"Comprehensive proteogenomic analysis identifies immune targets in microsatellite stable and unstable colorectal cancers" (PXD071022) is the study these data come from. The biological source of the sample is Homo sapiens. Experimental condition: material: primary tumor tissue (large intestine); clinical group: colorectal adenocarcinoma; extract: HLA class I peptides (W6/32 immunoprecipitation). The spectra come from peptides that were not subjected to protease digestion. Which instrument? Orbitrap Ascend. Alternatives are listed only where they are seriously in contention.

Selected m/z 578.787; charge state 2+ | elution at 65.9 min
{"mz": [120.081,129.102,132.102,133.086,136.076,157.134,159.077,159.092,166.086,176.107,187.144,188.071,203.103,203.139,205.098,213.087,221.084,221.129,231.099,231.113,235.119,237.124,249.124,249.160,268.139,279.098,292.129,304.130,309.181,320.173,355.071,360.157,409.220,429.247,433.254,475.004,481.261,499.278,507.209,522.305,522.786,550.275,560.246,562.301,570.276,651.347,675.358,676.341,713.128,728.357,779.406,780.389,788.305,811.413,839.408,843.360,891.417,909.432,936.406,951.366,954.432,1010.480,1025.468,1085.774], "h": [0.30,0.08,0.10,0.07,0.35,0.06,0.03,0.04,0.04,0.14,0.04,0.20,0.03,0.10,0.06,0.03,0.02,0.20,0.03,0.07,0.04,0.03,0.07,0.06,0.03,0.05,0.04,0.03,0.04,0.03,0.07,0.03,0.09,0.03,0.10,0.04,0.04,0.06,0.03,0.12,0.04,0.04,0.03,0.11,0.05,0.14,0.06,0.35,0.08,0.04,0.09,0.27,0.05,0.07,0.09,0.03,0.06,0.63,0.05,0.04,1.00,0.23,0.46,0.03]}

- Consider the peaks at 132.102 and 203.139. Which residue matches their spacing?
  Here the gap is 71.037, a match for alanine (A) with its residue mass of 71.037.

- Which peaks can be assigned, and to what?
  y1: 132.102
immonium Y: 136.076
y2: 203.139
b2: 320.173
b3: 433.254
b4: 562.301
precursor-NH3²⁺: 570.276
b5: 676.341
a6: 811.413
b6: 839.408
b7: 954.432
b8: 1025.468

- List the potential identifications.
  RYLENYDAI 99%
Looks chimeric with: FTEEELARY/2 at m/z 579.28, with b2 249.124, y3 409.220, b4 507.209, y4 522.305, y5 651.347, y6 780.389, y7 909.432, y8 1010.480